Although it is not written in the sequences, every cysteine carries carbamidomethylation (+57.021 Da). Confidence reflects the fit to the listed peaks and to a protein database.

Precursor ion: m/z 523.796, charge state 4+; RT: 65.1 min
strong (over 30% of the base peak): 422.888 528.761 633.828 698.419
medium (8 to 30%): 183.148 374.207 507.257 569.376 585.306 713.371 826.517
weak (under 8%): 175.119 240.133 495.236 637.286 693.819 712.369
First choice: TRVVLEKPIGHDLESSRR
Confidence: high
Monoisotopic mass: 2091.1549 Da; Explained intensity: 83%; Bond coverage: 7 of 17; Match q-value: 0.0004; Protein match: Glucose-6-phosphate 1-dehydrogenase (zwfA, Q88P31); Protein's organism: Pseudomonas putida; Order taken from the database: T1-L5, G10-D12, L13-R17
Identified fragments: y1 = 175.119 | y6 2+ = 374.207 | y11 3+ = 422.888 | y9 2+ = 528.761 | b5 = 569.376 | y10 2+ = 585.306 | y11 2+ = 633.828 | b6 = 698.419 | b7 = 826.517

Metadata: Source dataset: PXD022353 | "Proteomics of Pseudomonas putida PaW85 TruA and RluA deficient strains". The biological source of the sample is Pseudomonas putida KT2440. Recorded for this sample: strain: PaW85 (KT2440 isogenic); material: whole cells; genotype: truA deletion; medium: M9 glucose + casamino acids; time: mid-log phase. Proteins were digested with trypsin. Data acquired on LTQ Orbitrap XL.